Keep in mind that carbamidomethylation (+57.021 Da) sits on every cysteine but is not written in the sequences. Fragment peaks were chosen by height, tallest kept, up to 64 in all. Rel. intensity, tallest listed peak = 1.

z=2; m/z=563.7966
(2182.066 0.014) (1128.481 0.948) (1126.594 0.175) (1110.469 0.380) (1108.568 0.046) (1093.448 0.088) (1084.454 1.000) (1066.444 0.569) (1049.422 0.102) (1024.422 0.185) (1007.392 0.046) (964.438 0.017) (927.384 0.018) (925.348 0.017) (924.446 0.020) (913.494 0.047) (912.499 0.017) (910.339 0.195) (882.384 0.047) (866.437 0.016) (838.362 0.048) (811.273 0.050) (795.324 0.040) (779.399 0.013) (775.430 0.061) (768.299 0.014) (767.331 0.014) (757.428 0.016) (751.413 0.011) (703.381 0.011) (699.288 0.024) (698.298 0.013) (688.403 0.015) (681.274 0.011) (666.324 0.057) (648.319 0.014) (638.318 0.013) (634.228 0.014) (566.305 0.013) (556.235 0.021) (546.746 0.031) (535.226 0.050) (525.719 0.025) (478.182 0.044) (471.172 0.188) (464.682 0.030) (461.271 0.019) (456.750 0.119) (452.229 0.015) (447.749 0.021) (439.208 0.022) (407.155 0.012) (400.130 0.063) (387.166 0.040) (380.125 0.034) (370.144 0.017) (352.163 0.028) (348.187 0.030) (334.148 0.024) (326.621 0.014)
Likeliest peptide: DVHSNLLSNK (fairly confident)
Share of listed intensity explained: 13%; Backbone bonds with an ion: 6 of 9; From protein: TonB-dependent receptor (Fjoh_2098, A5FI41); Location: 385-394; Precursor neutral mass: 1125.579 Da
Assignments: 334.148: b3-H2O; 348.187: y3; 352.163: b3; 447.749: y8-H2O(2+); 456.750: y8(2+); 461.271: y4; 535.226: b5-H2O; 648.319: b6-H2O; 666.324: b6; 688.403: y6; 751.413: a7; 757.428: y7-H2O; 775.430: y7; 779.399: b7; 866.437: b8; 912.499: y8; 1126.594: precursor

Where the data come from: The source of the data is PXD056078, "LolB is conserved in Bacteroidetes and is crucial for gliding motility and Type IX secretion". The sample comes from Flavobacterium johnsoniae. Proteolysis: trypsin. Data were collected on timsTOF Pro.